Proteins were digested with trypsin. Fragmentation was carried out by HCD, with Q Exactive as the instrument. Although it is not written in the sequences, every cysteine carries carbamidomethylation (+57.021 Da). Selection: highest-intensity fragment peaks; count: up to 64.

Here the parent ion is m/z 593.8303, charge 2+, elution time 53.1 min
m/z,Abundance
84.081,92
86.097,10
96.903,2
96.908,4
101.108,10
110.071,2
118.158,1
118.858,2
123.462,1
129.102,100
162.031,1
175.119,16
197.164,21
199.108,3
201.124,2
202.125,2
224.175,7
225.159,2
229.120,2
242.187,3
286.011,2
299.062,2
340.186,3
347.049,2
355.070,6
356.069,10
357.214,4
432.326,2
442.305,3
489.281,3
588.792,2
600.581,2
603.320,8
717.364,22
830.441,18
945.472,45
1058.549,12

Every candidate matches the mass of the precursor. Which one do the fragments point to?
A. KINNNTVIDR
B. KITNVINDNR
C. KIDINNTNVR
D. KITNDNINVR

It's C: KIDINNTNVR. Matching b and y ions: 4 for A, 4 for B, 9 for C and 4 for D.

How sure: almost certain
Fragment annotation:
mz,ion
84.081,immonium K-NH3
86.097,immonium L/I
101.108,a1
175.119,y1
224.175,b2-H2O
225.159,b2-NH3
242.187,b2
340.186,b3-NH3
357.214,b3
489.281,y4
603.320,y5
717.364,y6
830.441,y7
945.472,y8
1058.549,y9